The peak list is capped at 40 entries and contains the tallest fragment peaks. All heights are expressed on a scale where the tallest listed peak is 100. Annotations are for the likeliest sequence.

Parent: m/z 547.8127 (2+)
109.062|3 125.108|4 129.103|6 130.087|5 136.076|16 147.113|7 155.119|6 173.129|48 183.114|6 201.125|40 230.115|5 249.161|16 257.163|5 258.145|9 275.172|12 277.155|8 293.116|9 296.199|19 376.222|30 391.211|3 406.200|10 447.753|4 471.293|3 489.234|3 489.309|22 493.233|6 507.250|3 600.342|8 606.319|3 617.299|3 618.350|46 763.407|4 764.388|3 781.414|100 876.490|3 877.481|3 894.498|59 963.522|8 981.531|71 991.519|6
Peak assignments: y1 +K (147.113), y2 +Q (275.172), y3 +T (376.222), y4 +L (489.309), y5 +E (618.350), y6 +Y (781.414), y6++ (391.211), y7 +L (894.498), y7++ (447.753), y8 +S (981.531), b2 +LS (201.125), b5 +LYE (606.319), y1-H2O (129.103), y1-NH3 (130.087), y2-H2O (257.163), y2-NH3 (258.145), y4-H2O (471.293), y5-H2O (600.342), y6-H2O (763.407), y6-NH3 (764.388), y7-H2O (876.490), y8-H2O (963.522), b2-H2O (183.114), b3-H2O (296.199), a2 (173.129), int TQ (230.115), int LY-CO (249.161), int LY (277.155), int YE (293.116), int LYE (406.200), int SLYE (493.233), int YELT (507.250), immonium Y (136.076)
Likeliest peptide: LSLYELTQK
Match confidence: 0.99
Modified residues: none | Elemental formula: C50H83N11O16 | Precursor error: +8.1 ppm | Bond coverage: 8 of 8 | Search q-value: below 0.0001 | Source protein: IMP cyclohydrolase (C3Y92_18775, A0A4P6I548) | Protein positions: 329-337 | Observed mass: 1093.611 Da

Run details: Recorded for this sample: material: cells; genotype: wild type; treatment: electron donor: ethanol; dose: 20 mM; medium: sulfate basal medium with cobalt and vitamin B12; time: mid-exponential phase. Digestion: trypsin. Instrument = Orbitrap Exploris 480; fragmentation = HCD.